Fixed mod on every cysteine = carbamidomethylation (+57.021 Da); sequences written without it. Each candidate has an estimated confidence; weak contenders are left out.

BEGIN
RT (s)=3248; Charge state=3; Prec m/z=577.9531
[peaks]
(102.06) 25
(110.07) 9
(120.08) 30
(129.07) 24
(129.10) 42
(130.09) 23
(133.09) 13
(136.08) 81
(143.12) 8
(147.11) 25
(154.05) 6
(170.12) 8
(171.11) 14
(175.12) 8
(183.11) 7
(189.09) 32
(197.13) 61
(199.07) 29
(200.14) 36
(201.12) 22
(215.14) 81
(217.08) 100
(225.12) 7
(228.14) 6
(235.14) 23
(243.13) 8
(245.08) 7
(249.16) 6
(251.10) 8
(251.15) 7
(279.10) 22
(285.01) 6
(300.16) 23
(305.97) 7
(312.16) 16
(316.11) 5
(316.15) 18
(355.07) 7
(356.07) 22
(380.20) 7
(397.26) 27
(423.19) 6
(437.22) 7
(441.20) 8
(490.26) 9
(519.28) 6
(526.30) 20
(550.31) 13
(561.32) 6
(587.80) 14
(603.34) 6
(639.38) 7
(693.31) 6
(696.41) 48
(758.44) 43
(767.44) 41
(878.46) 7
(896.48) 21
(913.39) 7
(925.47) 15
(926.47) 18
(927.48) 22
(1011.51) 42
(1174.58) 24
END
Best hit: EISEVYDEAGIEHIK
P(correct): 99%
Molecular formula: C76H118N18O28; Share of listed intensity explained: 69%; Cleavages seen: 10 of 14; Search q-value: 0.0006; Source protein: Acyltransferase (CD630_15190, Q18C37); Position in protein: 129-143; Organism: Clostridioides difficile; Neutral mass: 1730.837 Da; Order not shown by the fragments: E1-I2, S3-V5, H13-I14
Assignments: [(217.08, "internal SE"), (215.14, "a2"), (136.08, "immonium Y"), (696.41, "y6"), (129.10, "y1-18"), (1011.51, "y9"), (767.44, "y7"), (189.09, "internal SE-28"), (199.07, "internal SE-18"), (397.26, "y3"), (147.11, "y1"), (102.06, "a1"), (129.07, "internal AG"), (1174.58, "y10"), (300.16, "internal GIE"), (130.09, "y1-17"), (279.10, "internal YD"), (201.12, "internal IS"), (896.48, "y8"), (526.30, "y4"), (316.15, "internal SEV"), (312.16, "b3-18"), (171.11, "internal GI"), (587.80, "y10(2+)"), (110.07, "immonium H"), (251.10, "internal YD-28"), (243.13, "b2"), (441.20, "b4-18"), (143.12, "internal GI-28"), (183.11, "internal IS-18"), (380.20, "internal IEH"), (251.15, "internal HI"), (245.08, "internal DE"), (437.22, "internal GIEH"), (225.12, "b2-18"), (639.38, "y5"), (316.11, "internal DEA")]

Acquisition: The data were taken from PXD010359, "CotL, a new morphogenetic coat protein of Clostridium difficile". Sample: Clostridioides difficile 630. Conditions of this sample: strain: 630; material: spores; extract: total spore proteins, urea 8 M. For digestion, trypsin was used. Spectra were acquired by HCD fragmentation; the instrument was Q Exactive HF.